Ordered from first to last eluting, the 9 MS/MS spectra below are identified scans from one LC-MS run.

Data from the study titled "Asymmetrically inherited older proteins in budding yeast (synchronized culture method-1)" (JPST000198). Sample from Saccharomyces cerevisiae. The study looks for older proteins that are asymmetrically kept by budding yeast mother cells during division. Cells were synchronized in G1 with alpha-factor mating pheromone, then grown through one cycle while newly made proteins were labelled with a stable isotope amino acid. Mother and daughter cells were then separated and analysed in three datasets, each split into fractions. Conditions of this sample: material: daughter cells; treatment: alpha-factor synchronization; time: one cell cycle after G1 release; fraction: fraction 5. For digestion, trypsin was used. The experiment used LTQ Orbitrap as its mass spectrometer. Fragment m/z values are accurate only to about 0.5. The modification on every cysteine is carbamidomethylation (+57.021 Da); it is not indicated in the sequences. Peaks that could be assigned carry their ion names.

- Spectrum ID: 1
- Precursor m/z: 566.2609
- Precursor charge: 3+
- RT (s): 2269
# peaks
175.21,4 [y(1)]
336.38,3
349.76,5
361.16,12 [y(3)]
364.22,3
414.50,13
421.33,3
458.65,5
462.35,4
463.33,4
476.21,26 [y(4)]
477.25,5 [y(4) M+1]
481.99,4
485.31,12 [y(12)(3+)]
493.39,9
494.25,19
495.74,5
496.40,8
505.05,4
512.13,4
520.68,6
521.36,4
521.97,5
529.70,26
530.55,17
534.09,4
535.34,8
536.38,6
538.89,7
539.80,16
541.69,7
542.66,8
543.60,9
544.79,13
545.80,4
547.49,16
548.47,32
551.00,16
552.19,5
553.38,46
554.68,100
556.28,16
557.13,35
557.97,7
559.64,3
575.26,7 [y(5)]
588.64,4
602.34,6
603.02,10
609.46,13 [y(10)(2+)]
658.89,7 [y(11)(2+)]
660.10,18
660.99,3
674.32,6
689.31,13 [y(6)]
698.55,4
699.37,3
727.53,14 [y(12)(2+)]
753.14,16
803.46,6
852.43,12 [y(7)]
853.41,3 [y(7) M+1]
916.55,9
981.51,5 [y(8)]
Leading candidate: QDHVVHEYNVDADR
Confidence: confident, 99%
Precursor mass error: +0.4 ppm | Protein: Probable phosphatase PSR2 (PSR2, Q07949) | Order not fixed by the main ion series: Q1-D2, V5-H6, A12-D13

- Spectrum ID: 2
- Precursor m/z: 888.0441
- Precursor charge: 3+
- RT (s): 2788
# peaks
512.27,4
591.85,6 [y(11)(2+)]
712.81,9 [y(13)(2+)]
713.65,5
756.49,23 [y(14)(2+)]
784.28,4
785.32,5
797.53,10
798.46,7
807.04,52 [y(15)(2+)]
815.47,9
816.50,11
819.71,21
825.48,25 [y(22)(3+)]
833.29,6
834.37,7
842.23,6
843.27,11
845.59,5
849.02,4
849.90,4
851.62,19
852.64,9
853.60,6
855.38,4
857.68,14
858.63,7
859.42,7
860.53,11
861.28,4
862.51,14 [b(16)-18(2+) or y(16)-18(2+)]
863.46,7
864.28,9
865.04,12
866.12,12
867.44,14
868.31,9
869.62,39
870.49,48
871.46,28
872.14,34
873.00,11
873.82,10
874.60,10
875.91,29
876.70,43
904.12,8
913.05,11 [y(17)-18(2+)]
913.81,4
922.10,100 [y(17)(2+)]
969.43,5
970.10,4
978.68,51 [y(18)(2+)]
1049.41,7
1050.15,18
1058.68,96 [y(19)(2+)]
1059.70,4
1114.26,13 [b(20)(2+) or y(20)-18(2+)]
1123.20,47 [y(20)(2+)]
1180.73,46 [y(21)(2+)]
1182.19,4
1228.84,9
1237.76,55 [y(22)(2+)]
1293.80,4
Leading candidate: STNDECLTETSNQSSSHTFTNSSK
Confidence: confident, 99%
Precursor mass error: +0.3 ppm | Protein: 2-deoxy-glucose resistant protein 2 (DGR2, P32330) | Order not fixed by the main ion series: S1-T2, T8-E9, N12-Q13, S14-K24

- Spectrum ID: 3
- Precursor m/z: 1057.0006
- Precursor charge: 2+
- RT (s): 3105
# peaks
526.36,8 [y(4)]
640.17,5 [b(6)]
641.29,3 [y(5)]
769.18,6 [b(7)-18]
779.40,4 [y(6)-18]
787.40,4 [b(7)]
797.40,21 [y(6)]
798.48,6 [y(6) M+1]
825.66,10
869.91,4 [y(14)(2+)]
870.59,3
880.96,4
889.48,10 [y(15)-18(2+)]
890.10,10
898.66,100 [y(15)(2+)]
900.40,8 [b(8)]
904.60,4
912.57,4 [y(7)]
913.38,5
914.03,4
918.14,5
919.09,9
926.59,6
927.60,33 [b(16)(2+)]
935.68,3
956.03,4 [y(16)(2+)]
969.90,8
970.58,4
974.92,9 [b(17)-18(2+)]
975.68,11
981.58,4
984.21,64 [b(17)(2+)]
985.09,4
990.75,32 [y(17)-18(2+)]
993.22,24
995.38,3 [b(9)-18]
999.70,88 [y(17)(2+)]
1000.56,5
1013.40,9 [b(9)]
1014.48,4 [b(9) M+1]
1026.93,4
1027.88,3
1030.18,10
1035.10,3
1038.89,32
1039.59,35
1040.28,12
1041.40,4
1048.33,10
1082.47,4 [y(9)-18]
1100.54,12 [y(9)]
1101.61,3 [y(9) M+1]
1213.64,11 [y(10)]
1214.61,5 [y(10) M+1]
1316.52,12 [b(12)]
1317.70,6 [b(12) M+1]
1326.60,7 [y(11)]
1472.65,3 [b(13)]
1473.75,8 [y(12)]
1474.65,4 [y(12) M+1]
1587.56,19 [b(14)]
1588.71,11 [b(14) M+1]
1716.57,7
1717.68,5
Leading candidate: DSDGHQFIITSDRDEHIK
Confidence: confident, 99%
Precursor mass error: -0.3 ppm | Protein: tRNA (guanine-N(7)-)-methyltransferase non-catalytic subunit TRM82 (TRM82, Q03774) | Order not fixed by the main ion series: H5-Q6, T10-S11, E15-H16

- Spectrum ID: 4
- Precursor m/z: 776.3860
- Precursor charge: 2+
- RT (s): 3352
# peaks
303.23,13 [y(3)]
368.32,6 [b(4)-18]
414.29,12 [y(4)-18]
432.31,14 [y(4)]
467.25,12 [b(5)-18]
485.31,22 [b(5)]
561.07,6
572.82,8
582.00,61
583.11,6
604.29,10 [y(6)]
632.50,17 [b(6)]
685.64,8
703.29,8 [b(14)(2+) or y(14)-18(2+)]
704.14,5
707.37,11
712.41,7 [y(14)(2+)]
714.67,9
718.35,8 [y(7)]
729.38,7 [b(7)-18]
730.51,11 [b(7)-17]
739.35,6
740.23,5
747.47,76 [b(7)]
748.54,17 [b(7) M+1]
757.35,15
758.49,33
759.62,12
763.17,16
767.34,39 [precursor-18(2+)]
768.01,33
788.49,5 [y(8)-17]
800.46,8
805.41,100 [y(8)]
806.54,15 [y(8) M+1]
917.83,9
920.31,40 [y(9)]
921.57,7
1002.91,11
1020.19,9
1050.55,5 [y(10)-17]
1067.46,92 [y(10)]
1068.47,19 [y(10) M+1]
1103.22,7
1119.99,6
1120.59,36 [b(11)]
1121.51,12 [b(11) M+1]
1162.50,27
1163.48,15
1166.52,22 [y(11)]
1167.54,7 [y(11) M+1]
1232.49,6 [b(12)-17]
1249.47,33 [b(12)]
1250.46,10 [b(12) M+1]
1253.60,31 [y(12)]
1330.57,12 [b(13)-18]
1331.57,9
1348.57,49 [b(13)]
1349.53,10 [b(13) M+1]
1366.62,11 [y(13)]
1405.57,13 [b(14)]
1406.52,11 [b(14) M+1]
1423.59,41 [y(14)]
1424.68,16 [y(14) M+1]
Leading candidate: KGISVFDSNGDEVGK
Confidence: confident, 99%
Precursor mass error: -0.1 ppm | Protein: Sideroflexin FSF1 (FSF1, Q12029) | Order not fixed by the main ion series: G10-D11

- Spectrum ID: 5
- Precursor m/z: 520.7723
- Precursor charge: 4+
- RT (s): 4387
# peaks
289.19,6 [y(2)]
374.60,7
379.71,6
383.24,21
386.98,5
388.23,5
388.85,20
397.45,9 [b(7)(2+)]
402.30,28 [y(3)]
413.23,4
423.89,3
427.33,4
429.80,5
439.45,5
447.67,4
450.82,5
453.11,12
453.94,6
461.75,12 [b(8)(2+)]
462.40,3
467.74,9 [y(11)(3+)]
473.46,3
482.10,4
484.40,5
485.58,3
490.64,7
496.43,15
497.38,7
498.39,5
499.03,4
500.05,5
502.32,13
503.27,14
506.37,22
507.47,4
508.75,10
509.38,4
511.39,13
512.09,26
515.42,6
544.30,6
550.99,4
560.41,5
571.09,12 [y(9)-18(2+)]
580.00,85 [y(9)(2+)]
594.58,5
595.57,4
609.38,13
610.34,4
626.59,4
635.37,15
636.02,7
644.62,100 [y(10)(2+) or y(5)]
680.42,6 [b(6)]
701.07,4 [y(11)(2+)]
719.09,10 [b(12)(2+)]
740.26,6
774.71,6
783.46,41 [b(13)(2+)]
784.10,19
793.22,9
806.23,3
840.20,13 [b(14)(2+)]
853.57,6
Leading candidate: SLHLDNLEEEQKEIINR
Confidence: confident, 99%
Precursor mass error: +0.2 ppm | Protein: Putative aryl-alcohol dehydrogenase AAD16 (AAD16, Q02895) | Order not fixed by the main ion series: S1-N6, E9-K12, N16-R17

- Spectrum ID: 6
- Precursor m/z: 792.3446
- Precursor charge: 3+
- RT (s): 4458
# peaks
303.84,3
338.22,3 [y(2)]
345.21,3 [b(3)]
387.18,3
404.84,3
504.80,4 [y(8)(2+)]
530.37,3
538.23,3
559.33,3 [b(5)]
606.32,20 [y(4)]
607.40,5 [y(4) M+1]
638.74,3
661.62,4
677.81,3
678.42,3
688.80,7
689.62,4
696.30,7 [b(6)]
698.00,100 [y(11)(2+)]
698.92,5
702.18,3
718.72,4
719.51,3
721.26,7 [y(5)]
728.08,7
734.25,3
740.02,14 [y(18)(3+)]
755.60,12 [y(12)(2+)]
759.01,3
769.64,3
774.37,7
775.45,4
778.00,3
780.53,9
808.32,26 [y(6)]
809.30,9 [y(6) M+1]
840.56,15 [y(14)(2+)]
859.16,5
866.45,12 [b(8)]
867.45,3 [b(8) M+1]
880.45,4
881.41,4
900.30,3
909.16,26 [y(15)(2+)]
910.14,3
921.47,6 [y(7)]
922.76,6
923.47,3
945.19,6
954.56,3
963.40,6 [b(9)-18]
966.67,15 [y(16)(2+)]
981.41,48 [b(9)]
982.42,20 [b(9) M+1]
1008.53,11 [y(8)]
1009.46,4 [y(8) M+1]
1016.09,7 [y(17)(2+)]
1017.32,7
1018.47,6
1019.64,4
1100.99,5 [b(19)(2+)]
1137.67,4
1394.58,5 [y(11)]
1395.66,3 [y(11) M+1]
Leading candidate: TGWVDHGIDPCESISDHMYR
Confidence: confident, 99%
Precursor mass error: +0.5 ppm | Protein: 5'-deoxynucleotidase YGK1 (YGK1, P53144) | Order not fixed by the main ion series: T1-G2, G7-I8, P10-E12, H17-M18

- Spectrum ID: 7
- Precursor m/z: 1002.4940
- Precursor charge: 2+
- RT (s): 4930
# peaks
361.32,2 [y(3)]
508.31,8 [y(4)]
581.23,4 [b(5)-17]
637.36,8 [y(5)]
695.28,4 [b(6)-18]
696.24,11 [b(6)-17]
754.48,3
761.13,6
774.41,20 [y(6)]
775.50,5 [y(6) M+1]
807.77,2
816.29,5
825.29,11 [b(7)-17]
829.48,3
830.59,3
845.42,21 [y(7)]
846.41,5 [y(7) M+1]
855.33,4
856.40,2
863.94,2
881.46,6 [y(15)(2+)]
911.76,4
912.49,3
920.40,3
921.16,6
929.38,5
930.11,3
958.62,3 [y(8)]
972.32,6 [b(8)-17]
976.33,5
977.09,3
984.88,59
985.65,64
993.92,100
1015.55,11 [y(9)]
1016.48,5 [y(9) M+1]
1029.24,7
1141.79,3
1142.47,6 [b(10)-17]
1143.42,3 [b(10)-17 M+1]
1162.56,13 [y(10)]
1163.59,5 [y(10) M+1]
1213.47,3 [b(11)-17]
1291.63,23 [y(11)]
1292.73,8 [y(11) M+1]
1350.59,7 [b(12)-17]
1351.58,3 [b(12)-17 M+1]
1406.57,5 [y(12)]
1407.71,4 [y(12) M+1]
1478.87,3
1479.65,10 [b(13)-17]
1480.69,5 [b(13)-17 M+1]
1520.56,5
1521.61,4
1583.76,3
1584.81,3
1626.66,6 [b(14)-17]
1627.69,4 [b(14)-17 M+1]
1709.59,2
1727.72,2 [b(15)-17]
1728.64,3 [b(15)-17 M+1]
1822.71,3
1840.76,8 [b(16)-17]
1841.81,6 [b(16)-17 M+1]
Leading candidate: QNIQNDEFGLAHEFTIK
Confidence: confident, 99%
Precursor mass error: -0.7 ppm | Protein: Elongator complex protein 2 (ELP2, P42935) | Order not fixed by the main ion series: Q1-N2, I3-N5, T15-K17

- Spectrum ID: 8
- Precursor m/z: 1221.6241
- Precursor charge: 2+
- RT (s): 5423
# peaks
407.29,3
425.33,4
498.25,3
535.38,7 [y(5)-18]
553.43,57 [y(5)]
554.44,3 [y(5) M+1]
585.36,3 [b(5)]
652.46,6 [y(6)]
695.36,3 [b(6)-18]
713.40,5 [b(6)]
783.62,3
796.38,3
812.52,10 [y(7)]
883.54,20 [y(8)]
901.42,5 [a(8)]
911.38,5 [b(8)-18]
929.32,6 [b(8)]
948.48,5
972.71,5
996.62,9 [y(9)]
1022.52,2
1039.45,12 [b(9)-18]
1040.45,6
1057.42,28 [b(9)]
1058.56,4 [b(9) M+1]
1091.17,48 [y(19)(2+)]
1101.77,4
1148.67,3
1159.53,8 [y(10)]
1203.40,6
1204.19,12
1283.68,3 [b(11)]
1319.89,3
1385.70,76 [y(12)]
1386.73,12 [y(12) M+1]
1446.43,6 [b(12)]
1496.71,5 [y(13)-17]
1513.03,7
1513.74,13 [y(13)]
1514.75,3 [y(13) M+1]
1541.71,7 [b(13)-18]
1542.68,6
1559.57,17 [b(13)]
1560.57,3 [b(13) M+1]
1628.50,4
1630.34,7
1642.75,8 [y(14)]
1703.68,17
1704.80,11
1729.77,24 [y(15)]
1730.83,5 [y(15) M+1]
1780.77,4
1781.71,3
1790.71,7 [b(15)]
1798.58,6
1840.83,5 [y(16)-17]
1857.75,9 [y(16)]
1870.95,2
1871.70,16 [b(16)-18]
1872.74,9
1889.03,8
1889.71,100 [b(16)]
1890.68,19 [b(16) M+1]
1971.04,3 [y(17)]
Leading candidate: CTPLLQSEQPEYIACVPPVIK
Confidence: confident, 99%
Precursor mass error: +0.1 ppm | Protein: Zinc-regulated transporter 3 (ZRT3, P34240) | Order not fixed by the main ion series: C1-T2, P3-L4, P10-E11, P17-K21

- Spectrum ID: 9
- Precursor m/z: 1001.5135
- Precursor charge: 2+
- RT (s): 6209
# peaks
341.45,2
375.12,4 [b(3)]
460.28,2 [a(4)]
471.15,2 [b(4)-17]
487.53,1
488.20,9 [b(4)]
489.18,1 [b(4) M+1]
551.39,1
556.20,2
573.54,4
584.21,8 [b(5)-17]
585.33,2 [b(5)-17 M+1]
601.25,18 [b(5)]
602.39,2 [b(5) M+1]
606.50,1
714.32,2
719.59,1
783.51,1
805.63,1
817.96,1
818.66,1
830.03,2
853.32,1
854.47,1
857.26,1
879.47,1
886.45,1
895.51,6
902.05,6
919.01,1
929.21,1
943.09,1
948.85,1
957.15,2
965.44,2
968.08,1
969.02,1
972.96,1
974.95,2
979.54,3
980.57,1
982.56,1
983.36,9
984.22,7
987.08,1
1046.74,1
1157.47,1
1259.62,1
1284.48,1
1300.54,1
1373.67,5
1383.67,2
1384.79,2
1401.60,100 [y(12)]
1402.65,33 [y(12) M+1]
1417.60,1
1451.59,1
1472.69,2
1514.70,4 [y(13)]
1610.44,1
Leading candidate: FINLIPFENSIYTSESK
Confidence: fairly confident, 90%
Precursor mass error: +1.5 ppm | Protein: Probable palmitoyltransferase AKR2 (AKR2, Q12013) | Order not fixed by the main ion series: F1-N3, P6-K17